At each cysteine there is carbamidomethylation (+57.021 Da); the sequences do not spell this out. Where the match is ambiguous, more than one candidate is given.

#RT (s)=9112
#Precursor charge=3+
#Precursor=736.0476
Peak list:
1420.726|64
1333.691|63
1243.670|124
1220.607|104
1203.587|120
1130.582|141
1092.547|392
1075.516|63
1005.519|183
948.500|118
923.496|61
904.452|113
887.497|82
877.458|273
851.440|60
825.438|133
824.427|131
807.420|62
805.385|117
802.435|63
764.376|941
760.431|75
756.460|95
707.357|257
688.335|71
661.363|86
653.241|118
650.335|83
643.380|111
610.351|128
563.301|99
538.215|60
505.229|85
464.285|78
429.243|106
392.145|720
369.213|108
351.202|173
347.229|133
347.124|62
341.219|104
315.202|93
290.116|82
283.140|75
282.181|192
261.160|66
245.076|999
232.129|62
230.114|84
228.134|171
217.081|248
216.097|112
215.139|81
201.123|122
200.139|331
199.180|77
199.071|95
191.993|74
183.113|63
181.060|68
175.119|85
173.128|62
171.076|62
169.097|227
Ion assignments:
y3 +SLK	347.229
y5 +SE	563.301
y6 +S	650.335
y7 +G	707.357
y8 +G	764.376
y9 +L	877.458
y10 +A	948.500
y11 +G	1005.519
y12 +S	1092.547
y13 +Q	1220.607
y14 +L	1333.691
y15 +S	1420.726
b2 +DE	245.076
b3 +F	392.145
b4 +L	505.229
y12-17	1075.516
y13-17	1203.587
a2	217.081
internal PA	169.097
internal LS-28	173.128
internal LS-18	183.113
internal LS	201.123
internal QS	216.097
internal LGG	228.134
internal FL	261.160
internal LPA	282.181
internal PALS	369.213
internal PALSLQ	610.351
Candidate peptides:
* DEFLPALSLQSGALGGSSESLK - very strong
Formula: C96H156N24O35 | Calculated monoisotopic mass: 2205.1165 Da | Intensity explained: 64% | Bonds covered: 15 of 21 | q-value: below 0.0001 | Species: Mus musculus | Precursor neutral mass: 2205.121 Da | Order not shown by the fragments: D1-E2, P5-L7, S18-E19, S20-K22

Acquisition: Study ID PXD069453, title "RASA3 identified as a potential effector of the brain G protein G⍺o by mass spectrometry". The sample comes from Mus musculus. Enzymatic digestion was performed using trypsin. MS instrument: Q Exactive Plus.